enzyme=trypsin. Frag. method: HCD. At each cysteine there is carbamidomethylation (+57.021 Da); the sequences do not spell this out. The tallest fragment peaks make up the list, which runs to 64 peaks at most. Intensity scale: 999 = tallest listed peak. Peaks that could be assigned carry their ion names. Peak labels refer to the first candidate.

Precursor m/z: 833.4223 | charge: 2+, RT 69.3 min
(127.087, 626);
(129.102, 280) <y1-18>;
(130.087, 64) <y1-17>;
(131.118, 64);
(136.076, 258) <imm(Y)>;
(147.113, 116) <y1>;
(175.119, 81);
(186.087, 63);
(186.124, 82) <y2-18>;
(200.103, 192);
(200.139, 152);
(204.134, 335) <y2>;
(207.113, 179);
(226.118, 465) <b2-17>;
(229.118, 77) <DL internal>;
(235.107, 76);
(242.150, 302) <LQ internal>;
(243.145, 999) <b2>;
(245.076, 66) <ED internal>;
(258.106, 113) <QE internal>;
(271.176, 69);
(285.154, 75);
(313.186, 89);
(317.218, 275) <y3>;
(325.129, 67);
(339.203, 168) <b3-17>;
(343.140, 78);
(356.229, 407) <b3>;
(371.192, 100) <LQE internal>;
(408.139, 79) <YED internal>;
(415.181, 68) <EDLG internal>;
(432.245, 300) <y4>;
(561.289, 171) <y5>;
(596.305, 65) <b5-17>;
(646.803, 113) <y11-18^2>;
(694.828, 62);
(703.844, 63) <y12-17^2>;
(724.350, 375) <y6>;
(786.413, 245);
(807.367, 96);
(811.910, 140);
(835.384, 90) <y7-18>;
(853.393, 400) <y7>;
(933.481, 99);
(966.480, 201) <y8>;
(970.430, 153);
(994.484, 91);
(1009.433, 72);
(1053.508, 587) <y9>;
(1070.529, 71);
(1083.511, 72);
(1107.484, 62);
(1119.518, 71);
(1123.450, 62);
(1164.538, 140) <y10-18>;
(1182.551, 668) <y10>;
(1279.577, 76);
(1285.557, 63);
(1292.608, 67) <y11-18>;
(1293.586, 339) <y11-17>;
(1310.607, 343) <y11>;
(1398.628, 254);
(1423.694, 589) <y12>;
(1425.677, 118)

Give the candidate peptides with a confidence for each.
(carb)-AKLQESIEYEDLGK
Conf.: near certain

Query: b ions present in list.
b2 and b3.